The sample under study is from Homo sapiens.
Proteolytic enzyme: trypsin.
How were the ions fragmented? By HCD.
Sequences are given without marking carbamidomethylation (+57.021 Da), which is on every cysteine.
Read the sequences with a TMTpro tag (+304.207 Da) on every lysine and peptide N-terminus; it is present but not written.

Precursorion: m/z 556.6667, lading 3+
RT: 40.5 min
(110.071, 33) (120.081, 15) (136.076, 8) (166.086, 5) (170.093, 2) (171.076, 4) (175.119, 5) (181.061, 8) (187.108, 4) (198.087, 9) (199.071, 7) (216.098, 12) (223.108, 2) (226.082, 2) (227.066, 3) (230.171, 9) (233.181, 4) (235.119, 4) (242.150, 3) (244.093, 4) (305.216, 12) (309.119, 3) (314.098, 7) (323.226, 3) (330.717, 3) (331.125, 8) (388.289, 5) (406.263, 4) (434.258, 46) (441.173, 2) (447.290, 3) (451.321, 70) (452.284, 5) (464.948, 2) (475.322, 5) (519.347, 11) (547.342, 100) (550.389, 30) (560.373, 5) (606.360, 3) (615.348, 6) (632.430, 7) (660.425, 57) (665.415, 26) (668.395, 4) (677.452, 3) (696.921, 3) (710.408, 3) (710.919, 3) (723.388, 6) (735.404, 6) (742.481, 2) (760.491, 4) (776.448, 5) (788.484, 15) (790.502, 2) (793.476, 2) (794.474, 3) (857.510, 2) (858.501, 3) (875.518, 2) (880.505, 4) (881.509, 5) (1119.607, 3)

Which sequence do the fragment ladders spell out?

The precursor sits at m/z 556.6667 with charge 3+, so the neutral mass is 1666.978 Da.

y-ion series, C-terminus onward, starting at 19.018 (water plus a proton):
y1 451.321: +432.303 = K(+304.21)
y2 550.389: +99.068 = V
y3 665.415: +115.026 = D
y4 793.476: +128.061 = Q
y5 880.505: +87.029 = S
From the final y ion to the whole peptide (MH+): 787.48 = an unassigned stretch

b series read N-terminus first; origin at a proton (1.007):
b1 434.258: +433.251 = E with the terminal +304.21
b2 547.342: +113.084 = L/I
b3 660.425: +113.083 = L/I
b4 788.484: +128.059 = Q
b5 875.518: +87.034 = S

Match: ELLQSQDVK, calculated mass 1666.975 Da. The steps do not tell L from I, so the letters chosen there are not shown by the ladders.

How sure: secure, 99%
Peak annotations: y1 at 451.321, y2 at 550.389, y3 at 665.415, y4 at 793.476, y5 at 880.505, b1 at 434.258, b2 at 547.342, b3 at 660.425, b4 at 788.484, b5 at 875.518, y4-NH3 at 776.448, b5-H2O at 857.510, a1 at 406.263, a2 at 519.347, a3 at 632.430, a4 at 760.491, QS-H2O internal at 198.087, QS internal at 216.098, LQ internal at 242.150, QD internal at 244.093, SQD internal at 331.125, cleaved tag at 305.216